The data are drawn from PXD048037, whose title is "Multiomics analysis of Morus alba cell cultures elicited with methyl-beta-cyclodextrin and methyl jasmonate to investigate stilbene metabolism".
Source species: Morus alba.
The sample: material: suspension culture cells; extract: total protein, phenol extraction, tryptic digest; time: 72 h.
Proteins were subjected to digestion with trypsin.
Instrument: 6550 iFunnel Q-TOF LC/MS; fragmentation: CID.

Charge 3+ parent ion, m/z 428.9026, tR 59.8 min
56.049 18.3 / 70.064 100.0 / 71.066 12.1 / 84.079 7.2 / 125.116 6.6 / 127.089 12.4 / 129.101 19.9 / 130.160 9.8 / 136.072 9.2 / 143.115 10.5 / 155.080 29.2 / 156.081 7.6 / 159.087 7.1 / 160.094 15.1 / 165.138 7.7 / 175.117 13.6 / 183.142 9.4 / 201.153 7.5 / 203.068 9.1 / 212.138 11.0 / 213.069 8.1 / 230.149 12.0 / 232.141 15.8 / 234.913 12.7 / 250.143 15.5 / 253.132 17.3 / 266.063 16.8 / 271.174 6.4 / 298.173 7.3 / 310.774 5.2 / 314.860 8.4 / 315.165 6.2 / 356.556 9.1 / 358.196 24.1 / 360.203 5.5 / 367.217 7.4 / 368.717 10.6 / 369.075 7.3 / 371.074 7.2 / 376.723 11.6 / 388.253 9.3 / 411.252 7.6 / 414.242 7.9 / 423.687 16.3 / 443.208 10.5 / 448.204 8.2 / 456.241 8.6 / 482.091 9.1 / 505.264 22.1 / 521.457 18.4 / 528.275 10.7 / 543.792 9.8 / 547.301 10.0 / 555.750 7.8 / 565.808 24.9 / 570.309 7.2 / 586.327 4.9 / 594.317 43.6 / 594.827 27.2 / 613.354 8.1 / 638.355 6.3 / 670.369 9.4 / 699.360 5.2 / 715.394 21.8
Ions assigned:
175.12  y1 +R
232.14  y2 +G
505.26  y4 +C(+57.02)I
253.13  y4++
715.39  y6 +PI
358.20  y6++
565.81  y9++ +WTK
594.32  y10++ +G
155.08  b2 +PG
570.31  b5 +WTK
127.09  a2
70.06  P immonium
Candidate sequences:
  PGWTKPIC(+57.02)IGR - probable, 95%
Monoisotopic mass: 1283.6809 Da; Share of listed intensity explained: 39%; Cleavages seen: 6 of 10; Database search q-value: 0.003; Protein match: Isocitrate dehydrogenase [NADP] (L484_007809, W9REQ0); Position in protein: 124-134; Measured neutral mass: 1283.686 Da; Termini: one end was not made by the enzyme; Residues the ladder does not order: W3-K5, P6-I7, C8-I9